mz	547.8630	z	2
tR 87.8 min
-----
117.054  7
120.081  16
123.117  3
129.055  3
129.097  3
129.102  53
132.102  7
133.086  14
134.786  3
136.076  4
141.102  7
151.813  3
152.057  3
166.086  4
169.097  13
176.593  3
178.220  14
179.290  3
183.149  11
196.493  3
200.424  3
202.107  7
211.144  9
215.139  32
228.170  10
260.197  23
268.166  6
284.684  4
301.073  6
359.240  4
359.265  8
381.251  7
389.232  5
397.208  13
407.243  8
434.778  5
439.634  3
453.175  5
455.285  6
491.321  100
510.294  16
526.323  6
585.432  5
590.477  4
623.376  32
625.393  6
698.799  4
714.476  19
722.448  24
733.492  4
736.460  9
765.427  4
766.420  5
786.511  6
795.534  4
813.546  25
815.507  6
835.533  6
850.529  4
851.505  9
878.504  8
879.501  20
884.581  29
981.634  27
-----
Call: IPAVELIVKL, confident
Molecular formula: C53H95N11O13
Monoisotopic mass: 1093.7111 Da
Precursor error: +0.3 ppm
Bond coverage: 9 of 9
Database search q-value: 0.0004
From protein: ATP-dependent RNA helicase DDX18 (DDX18, Q9NVP1)
Residues: 235-244
Species: Homo sapiens
Marked peaks: y1 at 132.10; y2 at 260.20; y3 at 359.27; y5 at 585.43; y6 at 714.48; y7 at 813.55; y8 at 884.58; y9 at 981.63; y9++ at 491.32; b2 at 211.14; b4 at 381.25; b5 at 510.29; b6 at 623.38; b7 at 736.46; b8 at 835.53; y7-H2O at 795.53; a2 at 183.15; internal PA-CO at 141.10; internal PA at 169.10; internal VK at 228.17; internal PAV at 268.17; internal PAVE at 397.21; internal VELI at 455.29

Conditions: The origin of the sample is Homo sapiens. Sample preparation did not include digestion with a protease. Mass spectrometer: Orbitrap Fusion Lumos. Fragmentation method: HCD.